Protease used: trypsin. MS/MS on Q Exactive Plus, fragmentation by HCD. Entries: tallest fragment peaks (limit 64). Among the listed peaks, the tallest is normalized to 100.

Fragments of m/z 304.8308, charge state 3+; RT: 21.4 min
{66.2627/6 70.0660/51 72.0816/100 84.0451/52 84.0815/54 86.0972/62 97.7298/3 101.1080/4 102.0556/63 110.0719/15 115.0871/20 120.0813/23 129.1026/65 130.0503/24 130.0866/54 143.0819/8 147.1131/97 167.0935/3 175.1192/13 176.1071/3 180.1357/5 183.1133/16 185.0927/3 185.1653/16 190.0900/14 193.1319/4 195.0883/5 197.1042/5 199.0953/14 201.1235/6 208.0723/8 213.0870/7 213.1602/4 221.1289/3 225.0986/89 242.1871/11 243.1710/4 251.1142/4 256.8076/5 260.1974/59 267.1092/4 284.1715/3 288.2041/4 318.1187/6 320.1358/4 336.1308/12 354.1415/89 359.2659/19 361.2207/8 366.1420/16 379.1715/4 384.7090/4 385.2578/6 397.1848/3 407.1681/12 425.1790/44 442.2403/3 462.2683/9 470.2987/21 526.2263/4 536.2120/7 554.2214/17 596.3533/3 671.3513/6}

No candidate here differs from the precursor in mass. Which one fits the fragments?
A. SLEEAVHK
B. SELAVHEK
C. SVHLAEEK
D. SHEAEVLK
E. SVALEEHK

Option D, SHEAEVLK. Number of matched b and y ions: 3 for A, 1 for B, 1 for C, 8 for D and 2 for E.

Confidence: 99%
Peak labels: 147.11 = y(1), 260.20 = y(2), 359.27 = y(3), 180.14 = y(3)++, 225.10 = b(2), 354.14 = b(3), 425.18 = b(4), 554.22 = b(5), 129.10 = y(1)-H2O, 130.09 = y(1)-NH3, 242.19 = y(2)-H2O, 243.17 = y(2)-NH3, 470.30 = y(4)-H2O, 336.13 = b(3)-H2O, 407.17 = b(4)-H2O, 536.21 = b(5)-H2O, 197.10 = a(2), 397.18 = a(4), 526.23 = a(5), 185.17 = int VL-CO, 213.16 = int VL, 267.11 = int HE, 72.08 = immonium V, 84.05 = immonium E-H2O, 84.08 = immonium K-NH3, 86.10 = immonium L/I, 101.11 = immonium K, 102.06 = immonium E, 110.07 = immonium H